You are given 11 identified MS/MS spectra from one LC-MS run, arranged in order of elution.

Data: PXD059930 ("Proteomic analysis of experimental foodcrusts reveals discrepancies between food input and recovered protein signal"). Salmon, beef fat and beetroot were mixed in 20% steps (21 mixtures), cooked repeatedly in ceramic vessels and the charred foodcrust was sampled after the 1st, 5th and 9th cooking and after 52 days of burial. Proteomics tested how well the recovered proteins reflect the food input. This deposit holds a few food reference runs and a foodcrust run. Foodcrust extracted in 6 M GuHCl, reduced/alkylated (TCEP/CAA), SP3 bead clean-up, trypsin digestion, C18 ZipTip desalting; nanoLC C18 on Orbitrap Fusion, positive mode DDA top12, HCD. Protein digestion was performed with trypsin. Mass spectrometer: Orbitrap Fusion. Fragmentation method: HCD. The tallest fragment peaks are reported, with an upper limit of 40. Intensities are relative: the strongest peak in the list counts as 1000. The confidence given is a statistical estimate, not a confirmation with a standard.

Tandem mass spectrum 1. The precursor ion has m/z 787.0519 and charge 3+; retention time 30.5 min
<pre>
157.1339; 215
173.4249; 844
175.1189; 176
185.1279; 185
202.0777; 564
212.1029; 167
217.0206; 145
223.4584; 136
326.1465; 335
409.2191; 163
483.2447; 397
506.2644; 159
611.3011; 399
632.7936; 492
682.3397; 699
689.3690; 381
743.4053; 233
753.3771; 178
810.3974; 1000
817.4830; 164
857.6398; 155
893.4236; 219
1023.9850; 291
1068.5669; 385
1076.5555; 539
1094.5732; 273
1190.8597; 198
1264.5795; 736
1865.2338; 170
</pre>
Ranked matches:
#1 ALQEMLAHTVPNNEGAAQGGGHR selected as M+1 (confidence 90%)
Precursor neutral mass: 2358.134 Da (M+1 peak)
Interpreted peaks:
157.1339: a2
175.1189: y1
185.1279: b2
212.1029: PN internal
326.1465: PNN internal
409.2191: AHTV internal
483.2447: y5
611.3011: y6
632.7936: y13(2+)
682.3397: y7
753.3771: y8
810.3974: y9
1023.9850: b21(2+)
1076.5555: b10-18
1094.5732: b10
1264.5795: y13

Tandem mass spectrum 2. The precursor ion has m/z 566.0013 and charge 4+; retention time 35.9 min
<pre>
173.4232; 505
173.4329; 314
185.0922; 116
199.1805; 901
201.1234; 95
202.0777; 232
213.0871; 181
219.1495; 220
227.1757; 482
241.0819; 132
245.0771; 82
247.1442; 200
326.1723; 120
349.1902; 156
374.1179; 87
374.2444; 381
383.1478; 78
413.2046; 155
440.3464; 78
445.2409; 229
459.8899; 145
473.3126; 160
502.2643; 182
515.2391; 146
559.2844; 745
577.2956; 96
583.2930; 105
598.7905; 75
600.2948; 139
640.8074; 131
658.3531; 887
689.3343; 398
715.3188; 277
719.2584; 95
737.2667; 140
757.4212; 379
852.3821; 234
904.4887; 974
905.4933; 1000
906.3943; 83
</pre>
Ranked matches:
#1 FSDEEEFPDLSLHN[Deamidated]NHMAK (confidence 85%)
#2 FSDEEEFPDLSLHNN[Deamidated]HMAK (confidence 5%)
The peaks do not settle the modification site.
Precursor neutral mass: 2259.976 Da
Interpreted peaks under the best match:
201.1234: y2-17
349.1902: y3
459.8899: y12(3+)
583.2930: y10(2+)
600.2948: y5
640.8074: y11(2+)
689.3343: y12(2+)
715.3188: y6
719.2584: b6-18
737.2667: b6
852.3821: y7

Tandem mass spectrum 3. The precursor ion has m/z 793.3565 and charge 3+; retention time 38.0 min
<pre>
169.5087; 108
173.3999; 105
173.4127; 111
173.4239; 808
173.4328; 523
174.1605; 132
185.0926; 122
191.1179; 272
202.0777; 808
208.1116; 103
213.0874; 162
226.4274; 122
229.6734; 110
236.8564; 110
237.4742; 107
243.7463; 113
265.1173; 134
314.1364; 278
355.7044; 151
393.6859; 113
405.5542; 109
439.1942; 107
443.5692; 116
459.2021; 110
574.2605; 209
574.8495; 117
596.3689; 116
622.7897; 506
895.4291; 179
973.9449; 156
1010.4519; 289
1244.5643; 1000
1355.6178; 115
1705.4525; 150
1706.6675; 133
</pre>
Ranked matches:
#1 AFPDTYFYQPHDSETAQGFR selected as M+1 (confidence 90%)
Precursor neutral mass: 2377.048 Da (M+1 peak)
Interpreted peaks:
191.1179: a2
314.1364: PDT internal
574.2605: y10(2+)
622.7897: y11(2+)
895.4291: y8
973.9449: y16(2+)
1010.4519: y9
1244.5643: y11
1355.6178: y12-17

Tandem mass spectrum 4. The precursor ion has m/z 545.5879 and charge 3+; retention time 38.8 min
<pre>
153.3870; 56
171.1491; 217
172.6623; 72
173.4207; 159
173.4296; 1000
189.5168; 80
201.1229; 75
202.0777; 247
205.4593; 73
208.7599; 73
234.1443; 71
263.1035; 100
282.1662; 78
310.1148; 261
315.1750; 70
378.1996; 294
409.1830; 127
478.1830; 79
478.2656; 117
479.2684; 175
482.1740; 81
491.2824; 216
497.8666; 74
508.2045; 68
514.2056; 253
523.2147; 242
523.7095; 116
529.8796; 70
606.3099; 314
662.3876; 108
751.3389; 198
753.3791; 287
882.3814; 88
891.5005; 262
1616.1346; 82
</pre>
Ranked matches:
#1 GDHVNLDMFDISGSK (confidence 99%)
Precursor neutral mass: 1633.742 Da
Interpreted peaks:
234.1443: y2
310.1148: b3
378.1996: y4
409.1830: b4
491.2824: y5
606.3099: y6
751.3389: b7
753.3791: y7
882.3814: b8

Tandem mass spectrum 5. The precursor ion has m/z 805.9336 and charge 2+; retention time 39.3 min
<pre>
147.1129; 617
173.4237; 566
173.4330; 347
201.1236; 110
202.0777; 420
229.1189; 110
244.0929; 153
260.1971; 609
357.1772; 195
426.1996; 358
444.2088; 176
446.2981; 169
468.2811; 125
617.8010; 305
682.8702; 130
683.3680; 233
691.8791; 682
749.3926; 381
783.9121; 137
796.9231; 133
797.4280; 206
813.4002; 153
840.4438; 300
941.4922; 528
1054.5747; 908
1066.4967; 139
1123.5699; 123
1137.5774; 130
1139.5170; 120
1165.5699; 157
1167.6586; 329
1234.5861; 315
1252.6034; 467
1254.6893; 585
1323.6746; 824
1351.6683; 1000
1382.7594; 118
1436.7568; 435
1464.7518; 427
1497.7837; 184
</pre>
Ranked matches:
#1 IDQSILTGESVSVIK, carrying a sodium ion in place of a proton (+21.982 Da) at an undetermined site (confidence 90%)
Precursor neutral mass: 1609.853 Da
Interpreted peaks:
147.1129: y1
201.1236: a2
229.1189: b2
244.0929: DQ internal
260.1971: y2
357.1772: b3
426.1996: b4-18
444.2088: b4
446.2981: y4
682.8702: y13-18(2+)
683.3680: y13-17(2+)
691.8791: y13(2+)
749.3926: y14(2+)
796.9231: parent-18(2+)
797.4280: parent-17(2+)
840.4438: y8
941.4922: y9
1054.5747: y10
1066.4967: b10
1137.5774: a11
1165.5699: b11
1167.6586: y11
1234.5861: b12-18
1252.6034: b12
1254.6893: y12
1323.6746: a13
1351.6683: b13
1382.7594: y13
1436.7568: a14
1464.7518: b14
1497.7837: y14

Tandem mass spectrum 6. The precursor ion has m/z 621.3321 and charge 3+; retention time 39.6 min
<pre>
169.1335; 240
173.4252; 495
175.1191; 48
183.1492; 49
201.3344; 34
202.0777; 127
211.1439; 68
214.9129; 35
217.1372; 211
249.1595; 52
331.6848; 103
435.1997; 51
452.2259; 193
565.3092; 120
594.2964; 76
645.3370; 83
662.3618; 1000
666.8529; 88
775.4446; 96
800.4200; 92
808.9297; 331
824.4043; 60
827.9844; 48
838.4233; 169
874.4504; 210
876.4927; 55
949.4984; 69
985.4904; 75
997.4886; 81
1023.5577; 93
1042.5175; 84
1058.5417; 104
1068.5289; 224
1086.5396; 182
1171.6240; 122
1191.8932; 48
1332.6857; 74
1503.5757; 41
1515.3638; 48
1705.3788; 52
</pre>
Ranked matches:
#1 LMQRPPDFTLPLYNR selected as M+1 (confidence 99%)
Precursor neutral mass: 1860.974 Da (M+1 peak)
Interpreted peaks:
175.1191: y1
183.1492: LP-28 internal
211.1439: LP internal
217.1372: a2
331.6848: y5(2+)
435.1997: y3-17
452.2259: y3
565.3092: y4
645.3370: y5-17
662.3618: y5
666.8529: y11(2+)
775.4446: y6
800.4200: y13-17(2+)
808.9297: y13(2+)
838.4233: b7
874.4504: y14(2+)
876.4927: y7
985.4904: b8
1023.5577: y8
1058.5417: a9
1068.5289: b9-18
1086.5396: b9
1332.6857: y11

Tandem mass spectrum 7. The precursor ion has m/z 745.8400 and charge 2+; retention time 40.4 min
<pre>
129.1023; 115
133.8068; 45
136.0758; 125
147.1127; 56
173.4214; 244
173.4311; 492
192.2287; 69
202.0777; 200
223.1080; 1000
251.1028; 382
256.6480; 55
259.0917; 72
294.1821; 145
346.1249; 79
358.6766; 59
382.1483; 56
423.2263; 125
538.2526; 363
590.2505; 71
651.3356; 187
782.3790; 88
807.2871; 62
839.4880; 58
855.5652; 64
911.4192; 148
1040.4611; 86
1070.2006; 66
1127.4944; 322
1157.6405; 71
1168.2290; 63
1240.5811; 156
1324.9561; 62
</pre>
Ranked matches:
#1 SYLSEEMLN[Deamidated]EFK (confidence 99%)
Precursor neutral mass: 1489.665 Da
Interpreted peaks:
129.1023: y1-18
136.0758: Imm-Y
147.1127: y1
223.1080: a2
251.1028: b2
259.0917: EE internal
294.1821: y2
346.1249: SEE internal
423.2263: y3
538.2526: y4
651.3356: y5
782.3790: y6
911.4192: y7
1040.4611: y8
1127.4944: y9
1240.5811: y10

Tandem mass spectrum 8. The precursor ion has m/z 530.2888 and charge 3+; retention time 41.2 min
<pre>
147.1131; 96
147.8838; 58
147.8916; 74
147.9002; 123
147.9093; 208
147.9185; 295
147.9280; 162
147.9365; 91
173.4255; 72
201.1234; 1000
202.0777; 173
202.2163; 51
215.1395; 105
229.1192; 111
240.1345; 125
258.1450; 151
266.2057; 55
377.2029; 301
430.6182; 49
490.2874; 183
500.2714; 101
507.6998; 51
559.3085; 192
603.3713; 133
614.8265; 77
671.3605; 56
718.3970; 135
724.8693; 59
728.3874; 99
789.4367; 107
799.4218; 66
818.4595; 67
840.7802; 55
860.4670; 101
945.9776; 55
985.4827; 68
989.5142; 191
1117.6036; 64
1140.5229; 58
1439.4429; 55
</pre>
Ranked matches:
#1 DLLEKEAADLITEK selected as M+1 (confidence 99%)
Precursor neutral mass: 1587.845 Da (M+1 peak)
Interpreted peaks:
147.1131: y1
201.1234: a2
215.1395: IT internal
229.1192: b2
258.1450: y2-18
377.2029: y3
490.2874: y4
500.2714: LEKE internal
559.3085: y10(2+)
603.3713: y5
614.8265: y11-18(2+)
671.3605: y12-18(2+)
718.3970: y6
728.3874: b6
789.4367: y7
799.4218: b7
860.4670: y8
985.4827: b9
989.5142: y9
1117.6036: y10

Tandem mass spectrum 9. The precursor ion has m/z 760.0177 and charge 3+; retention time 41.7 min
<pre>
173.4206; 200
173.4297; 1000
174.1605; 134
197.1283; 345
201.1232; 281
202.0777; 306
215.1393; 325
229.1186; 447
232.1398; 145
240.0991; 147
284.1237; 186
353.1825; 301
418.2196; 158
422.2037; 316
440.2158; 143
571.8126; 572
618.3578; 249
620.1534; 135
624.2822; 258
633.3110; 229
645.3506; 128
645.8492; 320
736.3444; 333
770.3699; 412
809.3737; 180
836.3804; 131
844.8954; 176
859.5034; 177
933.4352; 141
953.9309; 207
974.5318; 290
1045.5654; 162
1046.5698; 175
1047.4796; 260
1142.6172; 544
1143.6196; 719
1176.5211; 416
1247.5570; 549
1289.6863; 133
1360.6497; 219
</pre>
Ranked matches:
#1 ELQSMAEQLAENYHNTWGR selected as M+1 (confidence 99%)
Precursor neutral mass: 2277.031 Da (M+1 peak)
Interpreted peaks:
215.1393: a2
232.1398: y2
353.1825: b3-18
418.2196: y3
440.2158: b4-18
624.2822: y10(2+)
633.3110: y5
736.3444: y12-17(2+)
770.3699: y6
809.3737: y13(2+)
836.3804: y14-17(2+)
844.8954: y14(2+)
933.4352: y7
953.9309: y16(2+)
1047.4796: y8
1176.5211: y9
1247.5570: y10
1360.6497: y11

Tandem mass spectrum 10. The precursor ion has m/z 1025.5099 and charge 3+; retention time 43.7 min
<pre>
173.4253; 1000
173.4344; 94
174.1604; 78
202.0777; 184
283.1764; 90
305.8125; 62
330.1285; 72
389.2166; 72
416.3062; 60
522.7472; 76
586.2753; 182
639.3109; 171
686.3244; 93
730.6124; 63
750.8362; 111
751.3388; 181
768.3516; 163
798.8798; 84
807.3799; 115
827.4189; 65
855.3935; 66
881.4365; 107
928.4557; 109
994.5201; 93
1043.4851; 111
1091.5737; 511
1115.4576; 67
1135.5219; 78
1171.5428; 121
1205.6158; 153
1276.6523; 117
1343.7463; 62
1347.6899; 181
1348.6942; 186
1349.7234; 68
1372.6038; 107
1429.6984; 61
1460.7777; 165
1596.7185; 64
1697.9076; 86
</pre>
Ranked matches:
#1 EAEPGKMQGSLEDQIIAANPLLESYGNAK selected as M+1 (confidence 90%)
Precursor neutral mass: 3073.508 Da (M+1 peak)
Interpreted peaks:
283.1764: PGK internal
330.1285: b3
389.2166: y4
639.3109: y6
750.8362: b14(2+)
751.3388: b14(2+) M+1
768.3516: y7
807.3799: b15(2+)
881.4365: y8
994.5201: y9
1091.5737: y10
1205.6158: y11
1276.6523: y12
1347.6899: y13
1348.6942: y13 M+1
1372.6038: b13
1460.7777: y14
1596.7185: b15-17

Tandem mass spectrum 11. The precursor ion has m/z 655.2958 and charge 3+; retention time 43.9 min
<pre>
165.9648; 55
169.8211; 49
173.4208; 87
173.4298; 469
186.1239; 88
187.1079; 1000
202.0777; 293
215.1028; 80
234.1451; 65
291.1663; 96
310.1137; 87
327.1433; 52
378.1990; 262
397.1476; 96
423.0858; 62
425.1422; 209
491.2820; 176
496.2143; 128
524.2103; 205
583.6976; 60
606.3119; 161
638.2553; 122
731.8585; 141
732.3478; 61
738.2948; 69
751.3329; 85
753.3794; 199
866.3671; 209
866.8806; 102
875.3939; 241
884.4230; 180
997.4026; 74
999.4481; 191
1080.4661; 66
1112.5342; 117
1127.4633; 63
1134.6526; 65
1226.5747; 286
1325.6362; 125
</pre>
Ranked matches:
#1 N[Deamidated]VDGDHVNLDMFDISGSK (confidence 95%)
Precursor neutral mass: 1962.866 Da
Interpreted peaks:
187.1079: a2
215.1028: b2
234.1451: y2
291.1663: y3
310.1137: GDH internal
378.1990: y4
425.1422: DGDH internal
491.2820: y5
606.3119: y6
731.8585: y13(2+)
753.3794: y7
866.8806: y16-17(2+)
875.3939: y16(2+)
884.4230: y8
999.4481: y9
1080.4661: b10
1112.5342: y10
1226.5747: y11
1325.6362: y12